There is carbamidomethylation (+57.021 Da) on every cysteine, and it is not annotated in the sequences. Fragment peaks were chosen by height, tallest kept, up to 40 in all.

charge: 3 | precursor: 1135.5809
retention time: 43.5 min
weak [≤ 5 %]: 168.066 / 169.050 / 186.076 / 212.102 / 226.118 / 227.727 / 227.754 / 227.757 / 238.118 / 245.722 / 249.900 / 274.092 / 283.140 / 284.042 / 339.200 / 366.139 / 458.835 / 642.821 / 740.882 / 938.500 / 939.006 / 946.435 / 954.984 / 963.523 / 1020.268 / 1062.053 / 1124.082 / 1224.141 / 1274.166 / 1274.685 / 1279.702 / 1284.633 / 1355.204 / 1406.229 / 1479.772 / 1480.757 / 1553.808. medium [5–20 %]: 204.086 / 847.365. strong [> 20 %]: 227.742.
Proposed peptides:
* AASAFFTYVSLNQEGKPLPVPQLVPETEDEK (0.90)
Modifications: none | Error: +0.6 ppm | Explained intensity: 18% | Cleavages seen: 8 of 30 | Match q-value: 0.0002 | Precursor neutral mass: 3403.721 Da
Peak assignments: b3-H2O 212.10 | b4-H2O 283.14 | y11^2+ 642.82 | y13^2+ 740.88 | y7 847.37 | y17^2+ 938.50 | y17^2+ iso1 939.01 | y8 946.44 | y20^2+ 1124.08 | y22^2+ 1224.14 | y11 1284.63 | y24^2+ 1355.20 | y13 1480.76

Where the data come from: Protease used: trypsin. Method used for fragmentation: HCD.